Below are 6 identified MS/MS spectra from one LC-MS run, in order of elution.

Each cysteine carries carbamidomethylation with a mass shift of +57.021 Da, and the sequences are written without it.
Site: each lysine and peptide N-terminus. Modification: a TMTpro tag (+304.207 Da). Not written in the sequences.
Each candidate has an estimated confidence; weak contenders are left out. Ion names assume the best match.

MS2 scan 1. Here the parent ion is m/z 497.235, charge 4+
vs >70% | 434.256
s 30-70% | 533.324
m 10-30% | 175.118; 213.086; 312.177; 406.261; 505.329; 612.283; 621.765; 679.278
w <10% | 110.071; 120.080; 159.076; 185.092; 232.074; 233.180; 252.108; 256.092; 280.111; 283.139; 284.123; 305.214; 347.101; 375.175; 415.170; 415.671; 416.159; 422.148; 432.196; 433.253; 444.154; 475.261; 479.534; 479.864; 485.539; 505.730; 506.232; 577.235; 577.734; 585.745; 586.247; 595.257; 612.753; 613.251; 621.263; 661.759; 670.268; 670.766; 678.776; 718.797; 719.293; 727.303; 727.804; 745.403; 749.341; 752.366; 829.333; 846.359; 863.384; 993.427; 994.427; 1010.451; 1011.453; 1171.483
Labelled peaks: 110.07: immonium H; 120.08: immonium F; 175.12: y(1); 185.09: int(PD-CO); 213.09: int(PD); 232.07: int(AC); 252.11: int(NH); 284.12: int(PDA); 305.21: intact tag; 312.18: y(2); 347.10: int(DAC); 375.18: y(6)++; 406.26: a(1); 422.15: int(CFN); 432.20: y(7)++; 434.26: b(1); 444.15: int(PDAC); 505.33: a(2); 505.73: y(8)++; 533.32: b(2); 577.24: y(9)-NH3++; 585.75: y(9)++; 595.26: y(5)-NH3; 612.28: y(5); 612.75: y(10)-NH3++; 621.26: y(10)++; 670.27: y(11)-NH3++; 678.78: y(11)++; 727.30: y(12)++; 745.40: b(4); 749.34: y(6); 846.36: y(7)-NH3; 863.38: y(7); 993.43: y(8)-NH3; 994.43: y(8)-NH3 13C; 1010.45: y(8); 1011.45: y(8) 13C
Matches:
1) EVPDACFNHNGEHR, 0.99
Modified residues: only the fixed ones
Molecular formula: C77[13C]7H125N25[15N]2O27S
Share of listed intensity explained: 77%
Backbone bonds with an ion: 11 of 13
Observed mass: 1984.911 Da

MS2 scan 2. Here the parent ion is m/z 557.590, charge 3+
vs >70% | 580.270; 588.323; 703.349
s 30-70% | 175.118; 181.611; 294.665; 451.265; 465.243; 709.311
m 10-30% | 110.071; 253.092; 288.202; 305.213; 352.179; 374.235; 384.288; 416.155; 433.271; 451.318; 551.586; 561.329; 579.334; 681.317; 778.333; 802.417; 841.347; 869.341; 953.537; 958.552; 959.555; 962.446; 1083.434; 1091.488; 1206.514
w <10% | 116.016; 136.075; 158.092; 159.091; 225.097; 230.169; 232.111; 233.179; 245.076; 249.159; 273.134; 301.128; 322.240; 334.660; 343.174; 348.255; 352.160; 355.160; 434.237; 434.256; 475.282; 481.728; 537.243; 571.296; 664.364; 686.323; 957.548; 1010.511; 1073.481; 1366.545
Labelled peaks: 110.07: immonium H; 136.08: immonium Y; 158.09: y(1)-NH3; 175.12: y(1); 225.10: int(DH-CO); 245.08: int(DE); 253.09: int(DH); 273.13: int(HY-CO); 288.20: y(2); 294.67: y(4)++; 301.13: int(HY); 305.21: intact tag; 343.17: y(5)-H2O++; 352.16: int(VDH); 352.18: y(5)++; 416.16: int(DHY); 434.24: y(3)-NH3; 451.27: y(3); 465.24: b(1); 481.73: y(7)++; 537.24: y(8)-H2O++; 551.59: prec-H2O+++; 571.30: y(4)-NH3; 580.27: b(2); 588.32: y(4); 681.32: a(3); 686.32: y(5)-NH3; 703.35: y(5); 709.31: b(3); 802.42: y(6); 841.35: a(4); 869.34: b(4); 962.45: y(7); 1073.48: y(8)-H2O; 1083.43: b(6); 1091.49: y(8); 1206.51: y(9)
Matches:
1) CDECVDHYLR, 0.99
Modified residues: only the fixed ones
Molecular formula: C63[13C]7H108N18[15N]2O23S2
Share of listed intensity explained: 73%
Backbone bonds with an ion: 9 of 9
Observed mass: 1669.748 Da

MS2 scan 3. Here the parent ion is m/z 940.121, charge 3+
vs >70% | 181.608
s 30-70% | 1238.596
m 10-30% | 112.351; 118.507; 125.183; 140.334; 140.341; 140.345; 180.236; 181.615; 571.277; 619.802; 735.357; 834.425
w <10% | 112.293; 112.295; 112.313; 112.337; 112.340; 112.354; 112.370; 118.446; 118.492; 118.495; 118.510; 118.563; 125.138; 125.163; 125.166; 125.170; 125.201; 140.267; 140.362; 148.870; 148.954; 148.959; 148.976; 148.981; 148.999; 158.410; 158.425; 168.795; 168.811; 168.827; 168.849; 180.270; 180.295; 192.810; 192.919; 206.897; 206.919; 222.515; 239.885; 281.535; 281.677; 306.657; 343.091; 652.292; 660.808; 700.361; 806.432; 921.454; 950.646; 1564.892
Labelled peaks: 571.28: y(10)++; 619.80: y(11)++; 700.36: y(6); 735.36: b(4); 806.43: a(5); 834.43: b(5); 921.45: b(6); 1238.60: y(11)
Matches:
1) DNSNVSNNNGFIPPNETPEEAVR, 0.90
Modified residues: only the fixed ones
Molecular formula: C112[13C]7H185N33[15N]2O44
Share of listed intensity explained: 21%
Backbone bonds with an ion: 6 of 22
Observed mass: 2817.341 Da

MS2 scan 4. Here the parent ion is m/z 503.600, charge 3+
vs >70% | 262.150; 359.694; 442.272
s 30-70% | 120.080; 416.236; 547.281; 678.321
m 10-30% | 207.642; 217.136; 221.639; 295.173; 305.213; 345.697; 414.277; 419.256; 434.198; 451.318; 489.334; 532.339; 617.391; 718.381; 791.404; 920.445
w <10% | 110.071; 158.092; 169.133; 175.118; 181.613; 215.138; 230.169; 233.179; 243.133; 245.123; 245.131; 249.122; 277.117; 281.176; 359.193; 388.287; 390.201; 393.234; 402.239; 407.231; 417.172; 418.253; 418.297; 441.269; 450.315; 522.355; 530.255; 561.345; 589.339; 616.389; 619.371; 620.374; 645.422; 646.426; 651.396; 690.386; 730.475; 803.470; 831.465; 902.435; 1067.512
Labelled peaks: 110.07: immonium H; 120.08: immonium F; 158.09: y(1)-NH3; 175.12: y(1); 215.14: int(EL-CO); 217.14: int(LM-CO); 221.64: b(1)++; 243.13: int(EL); 245.12: y(2)-NH3; 245.13: int(LM); 249.12: int(FE-CO); 262.15: y(2); 277.12: int(FE); 295.17: b(2)++; 305.21: intact tag; 359.69: b(3)++; 390.20: int(FEL); 407.23: b(4)-H2O++; 414.28: a(1); 416.24: b(4)++; 417.17: y(4)-NH3; 434.20: y(4); 442.27: b(1); 530.26: y(5)-NH3; 547.28: y(5); 561.35: a(2); 589.34: b(2); 678.32: y(6); 690.39: a(3); 718.38: b(3); 791.40: y(7); 803.47: a(4); 831.47: b(4); 902.44: y(8)-H2O; 920.45: y(8); 1067.51: y(9)
Matches:
1) HFELMIGDSR, 0.99
Modified residues: only the fixed ones
Molecular formula: C60[13C]7H106N16[15N]2O19S
Share of listed intensity explained: 75%
Backbone bonds with an ion: 8 of 9
Observed mass: 1507.778 Da

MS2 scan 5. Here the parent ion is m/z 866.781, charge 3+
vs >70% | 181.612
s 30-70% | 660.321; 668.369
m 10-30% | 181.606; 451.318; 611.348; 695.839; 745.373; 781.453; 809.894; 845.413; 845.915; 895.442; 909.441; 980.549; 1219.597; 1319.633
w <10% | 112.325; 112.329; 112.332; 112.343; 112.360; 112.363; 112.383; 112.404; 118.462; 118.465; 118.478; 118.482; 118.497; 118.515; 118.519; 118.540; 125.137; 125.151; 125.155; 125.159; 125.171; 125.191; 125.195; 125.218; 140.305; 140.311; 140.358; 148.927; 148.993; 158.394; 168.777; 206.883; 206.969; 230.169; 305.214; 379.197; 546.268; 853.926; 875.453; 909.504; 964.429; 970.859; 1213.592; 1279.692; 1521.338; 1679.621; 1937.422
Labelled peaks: 305.21: intact tag; 451.32: y(1); 546.27: b(7)++; 611.35: y(2); 660.32: b(9)++; 668.37: y(3); 695.84: b(10)++; 745.37: b(11)++; 781.45: y(4); 809.89: b(12)++; 845.41: b(13)++; 845.92: b(13)++ 13C; 909.44: b(14)++; 909.50: y(5); 980.55: y(6); 1279.69: y(9); 1319.63: b(9)
Matches:
1) EGAREEDLDAVEAQIGCK, 0.99
Modified residues: only the fixed ones
Molecular formula: C96[13C]14H182N26[15N]4O39S
Share of listed intensity explained: 40%
Backbone bonds with an ion: 10 of 17
Observed mass: 2597.321 Da

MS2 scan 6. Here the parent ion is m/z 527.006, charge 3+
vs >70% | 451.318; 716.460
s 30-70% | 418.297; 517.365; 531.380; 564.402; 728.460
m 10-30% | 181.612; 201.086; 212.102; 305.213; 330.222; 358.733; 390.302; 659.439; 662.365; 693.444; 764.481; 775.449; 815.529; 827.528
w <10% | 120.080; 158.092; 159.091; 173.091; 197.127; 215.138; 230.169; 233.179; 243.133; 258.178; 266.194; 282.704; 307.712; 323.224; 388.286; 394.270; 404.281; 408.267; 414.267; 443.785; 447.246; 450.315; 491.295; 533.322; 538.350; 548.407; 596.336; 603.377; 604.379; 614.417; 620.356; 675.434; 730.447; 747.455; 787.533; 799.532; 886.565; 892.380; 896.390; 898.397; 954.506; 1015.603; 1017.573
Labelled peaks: 173.09: int(AE-CO); 201.09: int(AE); 215.14: int(EL-CO); 243.13: int(EL); 282.70: y(2)++; 305.21: intact tag; 390.30: a(1); 418.30: b(1); 451.32: y(1); 531.38: b(2); 564.40: y(2); 659.44: b(3); 675.43: y(3)-H2O; 693.44: y(3); 716.46: b(4); 747.46: y(4)-NH3; 764.48: y(4); 787.53: a(5); 815.53: b(5); 886.57: b(6); 1015.60: b(7)
Matches:
1) LLQGVAELK, 0.99
Modified residues: only the fixed ones
Molecular formula: C60[13C]14H129N13[15N]4O19
Share of listed intensity explained: 52%
Backbone bonds with an ion: 8 of 8
Observed mass: 1577.996 Da

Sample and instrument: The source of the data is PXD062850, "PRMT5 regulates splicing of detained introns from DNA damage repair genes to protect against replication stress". organism=Homo sapiens. The study asks why Merkel cell carcinoma cells are sensitive to PRMT5 inhibition. Cells were treated with a PRMT5 inhibitor for 4, 8 or 12 days and profiled by multiplexed TMT proteomics, alongside CRISPR screening and transcriptome analysis of detained intron splicing. Conditions of this sample: material: Merkel cell carcinoma cells. Digestion enzyme: trypsin. The mass spectrometer used was Orbitrap Eclipse, with HCD as the fragmentation method.